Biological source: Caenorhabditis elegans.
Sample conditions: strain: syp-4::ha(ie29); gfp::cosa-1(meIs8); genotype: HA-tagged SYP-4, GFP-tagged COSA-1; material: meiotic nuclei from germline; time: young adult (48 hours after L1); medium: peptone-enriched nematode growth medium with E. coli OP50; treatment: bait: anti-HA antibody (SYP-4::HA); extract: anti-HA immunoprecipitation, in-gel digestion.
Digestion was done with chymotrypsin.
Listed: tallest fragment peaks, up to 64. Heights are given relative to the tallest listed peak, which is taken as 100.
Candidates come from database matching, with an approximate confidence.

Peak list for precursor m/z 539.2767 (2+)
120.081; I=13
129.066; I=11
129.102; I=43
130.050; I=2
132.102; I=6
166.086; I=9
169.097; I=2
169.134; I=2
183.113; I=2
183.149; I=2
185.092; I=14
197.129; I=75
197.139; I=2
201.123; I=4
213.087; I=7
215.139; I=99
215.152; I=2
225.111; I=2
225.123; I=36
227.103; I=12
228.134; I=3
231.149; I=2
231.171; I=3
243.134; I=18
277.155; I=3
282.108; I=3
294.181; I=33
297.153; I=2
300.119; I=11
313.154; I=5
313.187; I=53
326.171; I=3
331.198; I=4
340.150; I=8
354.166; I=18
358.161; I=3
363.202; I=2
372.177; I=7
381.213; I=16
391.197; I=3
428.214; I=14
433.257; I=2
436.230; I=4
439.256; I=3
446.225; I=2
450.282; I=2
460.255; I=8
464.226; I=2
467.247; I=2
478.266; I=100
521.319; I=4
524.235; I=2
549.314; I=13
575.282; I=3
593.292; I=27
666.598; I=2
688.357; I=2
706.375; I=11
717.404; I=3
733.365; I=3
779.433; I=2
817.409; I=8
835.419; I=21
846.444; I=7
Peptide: EIEIDPSKF
Reliability: 0.99
Modifications: none
Chemical formula: C49H76N10O17
Precursor mass error: -0.1 ppm
Matched intensity: 70%
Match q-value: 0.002
Organism: Caenorhabditis elegans
Neutral mass: 1076.539 Da
Peptide ends: one end was not made by the enzyme
Order taken from the database: E1-I2
Explained peaks: [(166.086, "y1"), (294.181, "y2"), (381.213, "y3"), (478.266, "y4"), (593.292, "y5"), (297.153, "y5++"), (706.375, "y6"), (835.419, "y7"), (243.134, "b2"), (372.177, "b3"), (277.155, "y2-NH3"), (363.202, "y3-H2O"), (460.255, "y4-H2O"), (575.282, "y5-H2O"), (817.409, "y7-H2O"), (225.123, "b2-H2O"), (354.166, "b3-H2O"), (467.247, "b4-H2O"), (215.139, "a2"), (185.092, "int. PS"), (213.087, "int. DP"), (282.108, "int. DPS-H2O"), (300.119, "int. DPS"), (313.187, "int. PSK"), (326.171, "int. IDP"), (340.150, "int. EID-H2O"), (358.161, "int. EID"), (428.214, "int. DPSK"), (120.081, "immonium F")]